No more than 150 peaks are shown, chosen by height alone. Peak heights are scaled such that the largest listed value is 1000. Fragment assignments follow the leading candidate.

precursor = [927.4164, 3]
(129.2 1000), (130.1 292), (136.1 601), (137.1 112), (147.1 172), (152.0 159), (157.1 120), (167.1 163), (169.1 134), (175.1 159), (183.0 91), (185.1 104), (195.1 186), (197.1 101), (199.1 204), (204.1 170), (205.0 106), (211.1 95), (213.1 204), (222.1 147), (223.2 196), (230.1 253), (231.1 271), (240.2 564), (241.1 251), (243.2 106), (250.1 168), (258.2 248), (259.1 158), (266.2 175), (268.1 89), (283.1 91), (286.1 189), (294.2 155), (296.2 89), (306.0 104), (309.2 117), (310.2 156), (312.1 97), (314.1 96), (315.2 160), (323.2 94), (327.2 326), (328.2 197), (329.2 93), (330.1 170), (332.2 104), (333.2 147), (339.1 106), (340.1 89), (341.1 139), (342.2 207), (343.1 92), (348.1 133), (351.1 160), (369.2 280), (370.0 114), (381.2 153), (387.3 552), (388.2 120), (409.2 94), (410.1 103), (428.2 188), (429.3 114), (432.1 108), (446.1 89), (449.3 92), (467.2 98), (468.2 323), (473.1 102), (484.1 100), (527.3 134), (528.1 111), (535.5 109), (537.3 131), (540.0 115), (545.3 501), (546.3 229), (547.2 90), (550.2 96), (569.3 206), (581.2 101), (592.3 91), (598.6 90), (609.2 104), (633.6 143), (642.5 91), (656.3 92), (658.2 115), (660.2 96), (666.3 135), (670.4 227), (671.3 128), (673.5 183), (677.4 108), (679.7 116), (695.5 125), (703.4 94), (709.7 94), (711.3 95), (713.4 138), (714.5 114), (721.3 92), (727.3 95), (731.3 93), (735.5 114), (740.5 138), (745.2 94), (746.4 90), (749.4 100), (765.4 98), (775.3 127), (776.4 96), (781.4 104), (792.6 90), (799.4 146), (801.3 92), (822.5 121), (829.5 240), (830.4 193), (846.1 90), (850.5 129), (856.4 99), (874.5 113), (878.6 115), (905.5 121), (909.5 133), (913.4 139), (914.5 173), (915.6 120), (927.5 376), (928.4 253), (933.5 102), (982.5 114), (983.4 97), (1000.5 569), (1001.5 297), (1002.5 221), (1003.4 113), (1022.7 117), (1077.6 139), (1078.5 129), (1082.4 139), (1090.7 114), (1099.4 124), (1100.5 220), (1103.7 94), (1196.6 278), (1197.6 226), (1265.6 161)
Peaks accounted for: 129.2 y1-H2O, 1000.5 y9, 240.2 b2-H2O, 387.3 b3, 468.2 y4, 1001.5 y9 isotope, 369.2 b3-H2O, 1196.6 y11, 230.1 a2, 258.2 b2, 670.4 y6, 569.3 y5, 147.1 y1, 294.2 y2, 381.2 y3, 799.4 y7, 913.4 y8, 713.4 b6, 671.3 y6 isotope, 905.5 b8-H2O, 388.2 b3 isotope, 982.5 y9-H2O or b17-H2O(2+), 781.4 y14(2+) or y7-H2O
Sequence: EKEPTKPLES[Phospho]PTS[Phospho]PVSNETTSSFK
Confidence: 65%
Other possibilities: EKEPTKPLESPT[Phospho]S[Phospho]PVSNETTSSFK, probability 10%; EKEPT[Phospho]KPLES[Phospho]PTSPVSNETTSSFK, probability 10%; EKEPT[Phospho]KPLESPTS[Phospho]PVSNETTSSFK, probability 5%
The peaks do not settle the modification site.
From protein: A-kinase anchor protein 12 (Akap12, Q9WTQ5)

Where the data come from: Origin (species): Mus musculus. Spectrometer: Orbitrap Fusion Lumos. MS2 resolution: low (0.5 m/z tolerance).